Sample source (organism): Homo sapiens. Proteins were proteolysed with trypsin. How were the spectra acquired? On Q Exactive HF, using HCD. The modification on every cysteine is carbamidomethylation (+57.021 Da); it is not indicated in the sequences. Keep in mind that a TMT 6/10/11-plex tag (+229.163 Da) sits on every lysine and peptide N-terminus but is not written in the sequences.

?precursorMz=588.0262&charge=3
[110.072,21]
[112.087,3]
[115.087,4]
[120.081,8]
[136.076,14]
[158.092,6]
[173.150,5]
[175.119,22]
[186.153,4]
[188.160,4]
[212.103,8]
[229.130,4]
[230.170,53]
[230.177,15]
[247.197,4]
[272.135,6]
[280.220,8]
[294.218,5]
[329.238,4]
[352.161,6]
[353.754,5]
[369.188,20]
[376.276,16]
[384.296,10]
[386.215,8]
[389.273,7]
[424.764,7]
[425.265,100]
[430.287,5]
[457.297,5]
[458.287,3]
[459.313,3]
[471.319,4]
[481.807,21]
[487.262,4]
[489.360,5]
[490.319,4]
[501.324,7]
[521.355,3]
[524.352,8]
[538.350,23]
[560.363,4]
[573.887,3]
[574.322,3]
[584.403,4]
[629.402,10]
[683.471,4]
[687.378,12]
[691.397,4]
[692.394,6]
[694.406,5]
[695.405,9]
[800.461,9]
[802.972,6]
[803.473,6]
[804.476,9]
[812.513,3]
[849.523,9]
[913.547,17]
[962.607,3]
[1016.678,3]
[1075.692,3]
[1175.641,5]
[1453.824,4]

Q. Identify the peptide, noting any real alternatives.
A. KFDILVTTPNR
Chance of being right: 0.99
Also possible: none

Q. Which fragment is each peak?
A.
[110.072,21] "n/a"
[112.087,3] "imm(R-NH3)"
[115.087,4] "n/a"
[120.081,8] "imm(F)"
[136.076,14] "n/a"
[158.092,6] "y1-NH3+"
[173.150,5] "n/a"
[175.119,22] "y1+"
[186.153,4] "n/a"
[188.160,4] "n/a"
[212.103,8] "int(PN)"
[229.130,4] "n/a"
[230.170,53] "tag ion"
[230.177,15] "n/a"
[247.197,4] "n/a"
[272.135,6] "y2-NH3+"
[280.220,8] "n/a"
[294.218,5] "b1++"
[329.238,4] "n/a"
[352.161,6] "n/a"
[353.754,5] "n/a"
[369.188,20] "y3-NH3+"
[376.276,16] "n/a"
[384.296,10] "n/a"
[386.215,8] "y3+"
[389.273,7] "n/a"
[424.764,7] "n/a"
[425.265,100] "b3++"
[430.287,5] "n/a"
[457.297,5] "n/a"
[458.287,3] "n/a"
[459.313,3] "n/a"
[471.319,4] "n/a"
[481.807,21] "b4++"
[487.262,4] "y4+"
[489.360,5] "n/a"
[490.319,4] "n/a"
[501.324,7] "n/a"
[521.355,3] "n/a"
[524.352,8] "n/a"
[538.350,23] "b5++"
[560.363,4] "n/a"
[573.887,3] "n/a"
[574.322,3] "n/a"
[584.403,4] "n/a"
[629.402,10] "b7-H2O++"
[683.471,4] "n/a"
[687.378,12] "y6+"
[691.397,4] "n/a"
[692.394,6] "n/a"
[694.406,5] "n/a"
[695.405,9] "n/a"
[800.461,9] "y7+"
[802.972,6] "n/a"
[803.473,6] "n/a"
[804.476,9] "n/a"
[812.513,3] "n/a"
[849.523,9] "b3+"
[913.547,17] "y8+"
[962.607,3] "b4+"
[1016.678,3] "n/a"
[1075.692,3] "b5+"
[1175.641,5] "y10+"
[1453.824,4] "n/a"

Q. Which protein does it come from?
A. Probable ATP-dependent RNA helicase DDX52 (DDX52, Q9Y2R4), residues 285 to 295.

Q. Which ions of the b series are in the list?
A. b1, b3, b4 and b5.